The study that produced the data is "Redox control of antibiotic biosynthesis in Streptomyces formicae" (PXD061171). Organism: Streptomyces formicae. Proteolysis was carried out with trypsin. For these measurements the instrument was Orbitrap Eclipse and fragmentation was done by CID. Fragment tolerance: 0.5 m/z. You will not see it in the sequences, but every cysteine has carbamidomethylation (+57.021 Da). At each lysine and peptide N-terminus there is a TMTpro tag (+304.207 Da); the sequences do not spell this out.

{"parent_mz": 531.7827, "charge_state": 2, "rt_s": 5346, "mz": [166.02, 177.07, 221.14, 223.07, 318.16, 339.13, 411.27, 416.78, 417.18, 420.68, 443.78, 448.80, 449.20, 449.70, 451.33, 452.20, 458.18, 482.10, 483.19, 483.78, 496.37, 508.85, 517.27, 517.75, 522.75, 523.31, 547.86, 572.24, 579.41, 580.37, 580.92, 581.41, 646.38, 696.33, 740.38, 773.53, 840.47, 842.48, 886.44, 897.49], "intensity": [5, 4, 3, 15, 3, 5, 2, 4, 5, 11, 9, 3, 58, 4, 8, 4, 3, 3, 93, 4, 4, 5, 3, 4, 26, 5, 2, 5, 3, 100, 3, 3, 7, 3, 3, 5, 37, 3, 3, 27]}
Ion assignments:
166.02	y1 +F
223.07	y2 +G
483.19	y4 +PY
452.20	b1 +F
580.37	b3 +GA
840.47	b5 +PY
897.49	b6 +G
522.75	prec-H2O++
Plausible peptides:
* FGAPYGF - 0.98
Formula: C47[13C]7H72N8[15N]2O12
Calculated mass: 1061.5507 Da
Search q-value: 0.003
Protein match: Short-chain dehydrogenase/reductase SDR (KY5_0701, A0A291Q1X7)
Position in protein: 67-73
Organism: Streptomyces formicae
Neutral mass: 1061.551 Da
Specificity: one end was not made by the enzyme